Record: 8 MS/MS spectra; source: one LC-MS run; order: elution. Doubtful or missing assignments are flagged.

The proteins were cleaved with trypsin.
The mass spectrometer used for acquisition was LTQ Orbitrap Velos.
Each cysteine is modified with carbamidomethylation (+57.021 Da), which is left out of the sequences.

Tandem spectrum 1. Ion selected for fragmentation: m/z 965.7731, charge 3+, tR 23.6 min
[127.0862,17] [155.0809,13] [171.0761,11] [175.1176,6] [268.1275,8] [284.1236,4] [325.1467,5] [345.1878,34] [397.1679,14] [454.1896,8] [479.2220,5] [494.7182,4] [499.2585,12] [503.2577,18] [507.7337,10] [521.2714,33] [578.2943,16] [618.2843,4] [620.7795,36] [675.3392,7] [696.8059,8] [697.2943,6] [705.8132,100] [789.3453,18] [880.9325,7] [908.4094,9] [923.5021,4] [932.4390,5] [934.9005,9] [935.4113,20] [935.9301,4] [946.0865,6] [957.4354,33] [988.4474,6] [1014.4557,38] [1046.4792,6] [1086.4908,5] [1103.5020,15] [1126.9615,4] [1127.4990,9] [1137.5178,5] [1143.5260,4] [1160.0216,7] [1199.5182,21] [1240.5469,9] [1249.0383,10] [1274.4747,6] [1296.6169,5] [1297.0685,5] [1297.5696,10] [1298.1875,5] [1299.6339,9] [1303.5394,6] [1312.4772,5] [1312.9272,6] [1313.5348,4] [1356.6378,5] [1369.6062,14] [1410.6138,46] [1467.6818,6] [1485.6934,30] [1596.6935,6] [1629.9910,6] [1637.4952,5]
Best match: GPP[Oxidation]GPVGPP[Oxidation]GSNGPVGEP[Oxidation]GPEGPAGNDGTP[Oxidation]GR
Match probability: 0.70
Identified fragments: 127.0862 is a2, 155.0809 is b2, 171.0761 is internal-P[Oxidation]G, 175.1176 is y1, 268.1275 is b3, 284.1236 is internal-GPE, 325.1467 is b4, 345.1878 is y3, 397.1679 is internal-EP[Oxidation]GP, 454.1896 is internal-P[Oxidation]GPEG, 479.2220 is y10++, 503.2577 is y5, 507.7337 is y11++, 521.2714 is b6, 578.2943 is b7, 618.2843 is y6, 620.7795 is y13++, 675.3392 is b8, 696.8059 is y15-H2O++, 697.2943 is y15-NH3++, 705.8132 is y15++, 789.3453 is y8, 932.4390 is b11, 957.4354 is y10, 1014.4557 is y11, 1046.4792 is b12, 1086.4908 is b13-NH3, 1103.5020 is b13, 1240.5469 is y13, 1297.5696 is y14, 1299.6339 is b15, 1356.6378 is b16, 1410.6138 is y15, 1467.6818 is b17-H2O, 1485.6934 is b17, 1596.6935 is y17

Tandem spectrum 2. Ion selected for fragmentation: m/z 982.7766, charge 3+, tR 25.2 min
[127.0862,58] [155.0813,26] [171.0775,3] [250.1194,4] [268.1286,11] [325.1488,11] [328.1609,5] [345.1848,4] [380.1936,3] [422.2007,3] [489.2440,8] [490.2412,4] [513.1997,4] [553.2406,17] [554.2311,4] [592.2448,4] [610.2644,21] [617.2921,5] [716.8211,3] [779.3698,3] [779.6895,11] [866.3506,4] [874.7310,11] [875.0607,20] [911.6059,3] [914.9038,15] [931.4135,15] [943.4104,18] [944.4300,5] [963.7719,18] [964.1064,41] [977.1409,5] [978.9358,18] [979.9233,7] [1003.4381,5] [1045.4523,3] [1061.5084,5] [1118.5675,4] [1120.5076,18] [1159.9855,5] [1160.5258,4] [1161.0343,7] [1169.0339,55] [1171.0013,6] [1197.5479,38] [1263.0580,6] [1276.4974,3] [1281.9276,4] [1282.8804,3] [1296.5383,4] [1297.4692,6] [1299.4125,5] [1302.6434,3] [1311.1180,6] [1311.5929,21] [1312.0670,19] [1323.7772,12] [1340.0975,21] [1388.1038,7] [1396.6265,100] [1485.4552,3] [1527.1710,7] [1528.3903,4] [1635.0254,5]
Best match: GPP[Oxidation]GPMGPP[Oxidation]GLAGPP[Oxidation]GESGREGSP[Oxidation]GAEGSP[Oxidation]GR
Match probability: 0.35
Identified fragments: 127.0862 is a2, 155.0813 is b2, 171.0775 is internal-P[Oxidation]G, 250.1194 is b3-H2O, 268.1286 is b3, 325.1488 is b4, 328.1609 is y3-NH3, 345.1848 is y3, 422.2007 is b5, 489.2440 is y5, 553.2406 is b6, 592.2448 is b7-H2O, 610.2644 is b7, 716.8211 is y15++, 914.9038 is y19++, 931.4135 is y30+++, 943.4104 is y20++, 963.7719 is y31+++, 964.1064 is y31+++ M+1, 978.9358 is y21++, 1003.4381 is y11, 1061.5084 is b12, 1120.5076 is y24++, 1160.5258 is y25-NH3++, 1161.0343 is y25-NH3++ M+1, 1169.0339 is y25++, 1197.5479 is y26++, 1263.0580 is y27++, 1311.5929 is y28++, 1340.0975 is y29++, 1388.1038 is y30-NH3++, 1396.6265 is y30++

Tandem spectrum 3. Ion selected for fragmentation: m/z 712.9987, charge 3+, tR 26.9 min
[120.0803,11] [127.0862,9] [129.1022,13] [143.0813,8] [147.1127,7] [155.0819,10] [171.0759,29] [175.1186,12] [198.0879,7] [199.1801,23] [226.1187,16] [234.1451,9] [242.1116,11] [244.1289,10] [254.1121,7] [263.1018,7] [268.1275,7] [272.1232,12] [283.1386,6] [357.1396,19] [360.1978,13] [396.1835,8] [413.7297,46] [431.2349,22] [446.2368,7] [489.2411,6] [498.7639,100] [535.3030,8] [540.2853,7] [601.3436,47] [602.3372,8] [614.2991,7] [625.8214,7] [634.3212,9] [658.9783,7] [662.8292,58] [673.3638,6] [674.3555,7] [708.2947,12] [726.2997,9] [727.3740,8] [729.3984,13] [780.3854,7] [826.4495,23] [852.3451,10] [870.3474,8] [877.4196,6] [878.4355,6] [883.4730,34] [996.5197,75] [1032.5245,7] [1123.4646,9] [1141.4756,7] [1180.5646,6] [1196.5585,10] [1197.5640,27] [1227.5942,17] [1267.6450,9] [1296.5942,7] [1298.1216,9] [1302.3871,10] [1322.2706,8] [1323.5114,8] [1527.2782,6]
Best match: GSP[Oxidation]GADGPAGSP[Oxidation]GTP[Oxidation]GPQGIAGQR
Match probability: 0.30
Identified fragments: 127.0862 is internal-GP-CO, 143.0813 is internal-P[Oxidation]G-CO, 155.0819 is internal-GP, 171.0759 is internal-P[Oxidation]G, 175.1186 is y1, 226.1187 is internal-PQ, 242.1116 is internal-P[Oxidation]GA, 254.1121 is internal-P[Oxidation]GT-H2O, 268.1275 is internal-P[Oxidation]GP, 272.1232 is internal-P[Oxidation]GT, 283.1386 is internal-GPQ, 357.1396 is internal-P[Oxidation]GAD, 360.1978 is y3, 396.1835 is internal-P[Oxidation]GPQ, 413.7297 is y8++, 431.2349 is y4, 498.7639 is y10++, 540.2853 is y11-H2O++, 601.3436 is y6, 634.3212 is y13++, 708.2947 is b9-H2O, 726.2997 is b9, 729.3984 is y7, 826.4495 is y8, 852.3451 is b11-H2O, 883.4730 is y9, 996.5197 is y10, 1123.4646 is b14-H2O, 1141.4756 is b14, 1267.6450 is y13

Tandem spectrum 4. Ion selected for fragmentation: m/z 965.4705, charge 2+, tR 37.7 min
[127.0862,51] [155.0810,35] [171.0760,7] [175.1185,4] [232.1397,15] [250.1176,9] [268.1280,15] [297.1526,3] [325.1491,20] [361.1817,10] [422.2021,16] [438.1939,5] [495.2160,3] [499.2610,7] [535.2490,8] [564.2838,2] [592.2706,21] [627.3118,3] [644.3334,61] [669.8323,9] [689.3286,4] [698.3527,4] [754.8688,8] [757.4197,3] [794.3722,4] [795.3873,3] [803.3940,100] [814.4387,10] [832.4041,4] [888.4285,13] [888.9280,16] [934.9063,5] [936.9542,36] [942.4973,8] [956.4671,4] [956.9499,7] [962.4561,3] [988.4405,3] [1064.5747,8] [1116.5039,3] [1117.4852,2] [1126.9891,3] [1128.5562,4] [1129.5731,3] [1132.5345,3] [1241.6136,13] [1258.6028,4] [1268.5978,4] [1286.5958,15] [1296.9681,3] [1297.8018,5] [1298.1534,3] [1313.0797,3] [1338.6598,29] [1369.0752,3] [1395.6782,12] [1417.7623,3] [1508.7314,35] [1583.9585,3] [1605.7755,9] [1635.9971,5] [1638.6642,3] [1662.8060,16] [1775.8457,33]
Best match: GPP[Oxidation]GPP[Oxidation]GPP[Oxidation]GEQGLP[Oxidation]GLEGR
Match probability: 0.35
Runners-up: GPP[Oxidation]GPP[Oxidation]GPP[Oxidation]GEQGLP[Oxidation]GIEGR (prob. 0.35)
Mass alone cannot separate the I and L versions.
Identified fragments (top candidate): 127.0862 is a2, 155.0810 is b2, 171.0760 is internal-P[Oxidation]G, 175.1185 is y1, 232.1397 is y2, 250.1176 is b3-H2O, 268.1280 is b3, 297.1526 is a4, 325.1491 is b4, 361.1817 is y3, 422.2021 is b5, 438.1939 is internal-P[Oxidation]GPP[Oxidation]G, 535.2490 is b6, 592.2706 is b7, 627.3118 is y6-NH3, 644.3334 is y6, 669.8323 is y13++, 689.3286 is b8, 754.8688 is y15++, 757.4197 is y7, 803.3940 is y16++, 814.4387 is y8, 888.4285 is y18++, 888.9280 is y18++ M+1, 936.9542 is y19++, 942.4973 is y9, 956.4671 is precursor-H2O++, 956.9499 is precursor-NH3++, 988.4405 is b11, 1128.5562 is y11, 1241.6136 is y12, 1258.6028 is a14, 1268.5978 is b14-H2O, 1286.5958 is b14, 1338.6598 is y13, 1395.6782 is y14, 1508.7314 is y15, 1605.7755 is y16, 1662.8060 is y17, 1775.8457 is y18

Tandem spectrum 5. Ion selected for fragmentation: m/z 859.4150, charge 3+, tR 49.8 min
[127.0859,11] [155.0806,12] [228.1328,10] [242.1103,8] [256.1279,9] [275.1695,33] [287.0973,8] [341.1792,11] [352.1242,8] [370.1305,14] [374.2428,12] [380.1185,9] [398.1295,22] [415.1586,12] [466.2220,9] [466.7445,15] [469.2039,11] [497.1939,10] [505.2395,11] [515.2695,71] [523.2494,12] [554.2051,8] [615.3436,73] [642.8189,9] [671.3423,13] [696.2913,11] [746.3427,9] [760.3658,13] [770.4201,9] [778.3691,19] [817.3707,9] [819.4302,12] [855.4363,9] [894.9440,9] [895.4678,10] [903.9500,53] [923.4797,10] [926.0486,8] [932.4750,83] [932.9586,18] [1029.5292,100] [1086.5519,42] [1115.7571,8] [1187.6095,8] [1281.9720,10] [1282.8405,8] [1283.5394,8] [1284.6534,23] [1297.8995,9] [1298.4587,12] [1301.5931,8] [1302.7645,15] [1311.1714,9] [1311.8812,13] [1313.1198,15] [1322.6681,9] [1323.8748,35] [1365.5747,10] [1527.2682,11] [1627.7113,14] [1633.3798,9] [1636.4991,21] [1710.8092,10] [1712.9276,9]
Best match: GNDGAVGAAGPP[Oxidation]GPTGPTGPP[Oxidation]GFP[Oxidation]GAVGAK
Match probability: 0.35
Identified fragments: 127.0859 is internal-GP-CO, 155.0806 is internal-GP, 228.1328 is internal-GAV, 242.1103 is internal-P[Oxidation]GA, 256.1279 is internal-GPT, 275.1695 is y3, 287.0973 is b3, 341.1792 is internal-P[Oxidation]GAV, 374.2428 is y4, 398.1295 is b5-NH3, 415.1586 is b5, 466.7445 is y10++, 497.1939 is b6-NH3, 515.2695 is y11++, 523.2494 is internal-PP[Oxidation]GPTG, 615.3436 is y7, 671.3423 is y15++, 696.2913 is b9-NH3, 819.4302 is y9, 855.4363 is y19++, 894.9440 is y20-H2O++, 903.9500 is y20++, 932.4750 is y10, 1029.5292 is y11, 1086.5519 is y12, 1187.6095 is y13, 1284.6534 is y14, 1627.7113 is b20-NH3

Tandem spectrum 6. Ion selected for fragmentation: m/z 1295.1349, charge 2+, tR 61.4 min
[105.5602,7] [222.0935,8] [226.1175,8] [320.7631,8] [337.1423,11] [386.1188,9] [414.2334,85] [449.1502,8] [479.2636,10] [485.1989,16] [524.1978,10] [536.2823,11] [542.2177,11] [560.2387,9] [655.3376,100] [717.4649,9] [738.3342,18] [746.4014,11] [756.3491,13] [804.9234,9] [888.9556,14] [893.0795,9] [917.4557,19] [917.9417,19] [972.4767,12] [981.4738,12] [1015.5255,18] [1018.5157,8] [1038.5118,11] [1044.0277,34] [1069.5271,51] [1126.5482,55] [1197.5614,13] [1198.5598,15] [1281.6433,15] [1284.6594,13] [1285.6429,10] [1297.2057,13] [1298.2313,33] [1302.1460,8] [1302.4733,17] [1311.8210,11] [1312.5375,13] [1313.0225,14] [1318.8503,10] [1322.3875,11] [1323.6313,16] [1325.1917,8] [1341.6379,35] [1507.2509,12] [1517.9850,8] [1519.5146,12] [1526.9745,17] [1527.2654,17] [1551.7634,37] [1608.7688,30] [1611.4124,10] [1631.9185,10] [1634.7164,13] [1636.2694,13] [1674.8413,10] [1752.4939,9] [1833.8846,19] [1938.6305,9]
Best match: GSDGSVGPVGPAGPIGSAGPP[Oxidation]GFP[Oxidation]GAP[Oxidation]GPK
Match probability: 0.35
Identified fragments: 226.1175 is internal-GPA, 414.2334 is y4, 485.1989 is b6-H2O, 542.2177 is b7-H2O, 655.3376 is y7, 738.3342 is b9-H2O, 756.3491 is b9, 917.4557 is y21++, 972.4767 is y10, 1015.5255 is y23++, 1044.0277 is y24++, 1069.5271 is y11, 1126.5482 is y12, 1323.6313 is y15-H2O, 1341.6379 is y15, 1551.7634 is y17

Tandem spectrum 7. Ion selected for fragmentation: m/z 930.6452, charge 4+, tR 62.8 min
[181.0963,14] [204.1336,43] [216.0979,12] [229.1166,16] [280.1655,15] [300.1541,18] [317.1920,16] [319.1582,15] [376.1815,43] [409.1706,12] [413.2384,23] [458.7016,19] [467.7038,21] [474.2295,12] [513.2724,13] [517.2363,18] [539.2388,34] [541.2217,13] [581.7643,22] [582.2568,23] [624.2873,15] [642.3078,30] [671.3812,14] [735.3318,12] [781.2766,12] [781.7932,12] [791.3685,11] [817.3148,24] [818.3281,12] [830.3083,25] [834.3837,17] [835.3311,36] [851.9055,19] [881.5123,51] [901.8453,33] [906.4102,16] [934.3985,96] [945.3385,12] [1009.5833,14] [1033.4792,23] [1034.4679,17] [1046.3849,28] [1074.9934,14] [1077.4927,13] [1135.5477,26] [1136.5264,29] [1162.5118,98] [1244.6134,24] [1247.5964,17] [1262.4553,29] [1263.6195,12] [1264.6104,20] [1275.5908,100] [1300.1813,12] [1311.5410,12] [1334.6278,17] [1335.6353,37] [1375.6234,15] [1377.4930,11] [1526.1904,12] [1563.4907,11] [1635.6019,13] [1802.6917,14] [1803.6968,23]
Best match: RCSETGGSVVELPTVSQEPSGPSDSETDCMYGN[Deamidated]GK picked at isotope +1
Match probability: 0.90
Calculated monoisotopic mass: 3717.5717 Da
Identified fragments: 204.1336 is y2, 216.0979 is internal-SQ, 229.1166 is internal-VE, 319.1582 is y3, 376.1815 is y4, 409.1706 is b8-H2O++, 458.7016 is b9-H2O++, 467.7038 is b9++, 517.2363 is b10++, 539.2388 is y5, 541.2217 is internal-PSGPSD, 581.7643 is b11++, 642.3078 is internal-PTVSQE, 781.2766 is y14++, 817.3148 is b8-H2O, 830.3083 is y7, 835.3311 is b8, 901.8453 is y17++, 906.4102 is a9, 934.3985 is b9, 945.3385 is y8, 1033.4792 is b10, 1046.3849 is y9, 1162.5118 is b11, 1247.5964 is a12, 1262.4553 is y11, 1275.5908 is b12, 1377.4930 is y12, 1802.6917 is y17, 1803.6968 is y17 M+1

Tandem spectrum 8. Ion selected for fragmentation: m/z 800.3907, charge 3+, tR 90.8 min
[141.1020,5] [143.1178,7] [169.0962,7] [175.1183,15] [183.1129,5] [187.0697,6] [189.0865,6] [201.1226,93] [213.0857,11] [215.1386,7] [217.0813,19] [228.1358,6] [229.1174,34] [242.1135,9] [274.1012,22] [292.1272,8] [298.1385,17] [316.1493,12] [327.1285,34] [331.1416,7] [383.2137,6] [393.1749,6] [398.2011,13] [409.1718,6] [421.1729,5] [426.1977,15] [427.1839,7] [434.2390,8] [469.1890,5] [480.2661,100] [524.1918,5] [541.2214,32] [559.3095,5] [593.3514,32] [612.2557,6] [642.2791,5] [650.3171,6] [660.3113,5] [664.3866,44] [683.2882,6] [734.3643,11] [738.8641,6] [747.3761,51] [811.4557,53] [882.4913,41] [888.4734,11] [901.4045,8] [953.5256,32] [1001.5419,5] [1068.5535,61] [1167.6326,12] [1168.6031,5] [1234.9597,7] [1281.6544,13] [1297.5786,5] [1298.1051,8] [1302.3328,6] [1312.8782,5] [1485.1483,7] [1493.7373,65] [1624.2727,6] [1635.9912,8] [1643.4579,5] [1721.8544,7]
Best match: N[Deamidated]ISEGFSGIPDNVDAAFALPAHR
Match probability: 0.90
Calculated monoisotopic mass: 2398.1553 Da
Identified fragments: 141.1020 is internal-PA-CO, 169.0962 is internal-PA, 175.1183 is y1, 187.0697 is internal-EG, 189.0865 is internal-SE-CO, 201.1226 is a2, 213.0857 is internal-PD, 217.0813 is internal-SE, 229.1174 is b2, 274.1012 is internal-SEG, 292.1272 is internal-GFS, 298.1385 is b3-H2O, 316.1493 is b3, 327.1285 is internal-PDN, 383.2137 is y3, 421.1729 is internal-SEGF, 426.1977 is internal-PDNV, 427.1839 is b4-H2O, 480.2661 is y4, 541.2214 is internal-PDNVD, 593.3514 is y5, 612.2557 is internal-PDNVDA, 664.3866 is y6, 738.8641 is y14-NH3++, 747.3761 is y14++, 811.4557 is y7, 882.4913 is y8, 953.5256 is y9, 1068.5535 is y10, 1167.6326 is y11, 1281.6544 is y12, 1493.7373 is y14